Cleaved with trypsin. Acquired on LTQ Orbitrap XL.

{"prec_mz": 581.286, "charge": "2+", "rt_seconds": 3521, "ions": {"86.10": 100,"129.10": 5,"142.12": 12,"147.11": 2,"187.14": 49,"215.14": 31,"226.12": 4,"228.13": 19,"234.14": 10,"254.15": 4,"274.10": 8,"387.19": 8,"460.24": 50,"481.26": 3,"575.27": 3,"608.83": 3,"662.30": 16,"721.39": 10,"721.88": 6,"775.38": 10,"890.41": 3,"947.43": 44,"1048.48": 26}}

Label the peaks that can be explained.
86.10 -> imm L/I; 129.10 -> y1-H2O; 147.11 -> y1; 187.14 -> a2; 215.14 -> b2; 234.14 -> y2; 254.15 -> b3-H2O; 274.10 -> internal-TGD; 387.19 -> b4; 460.24 -> y4; 575.27 -> y5; 662.30 -> y6; 775.38 -> y7; 890.41 -> y8; 947.43 -> y9; 1048.48 -> y10

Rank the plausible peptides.
ITGDLSDPESK
Match probability: 0.99

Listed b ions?
b2 and b4.

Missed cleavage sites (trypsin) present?
Zero.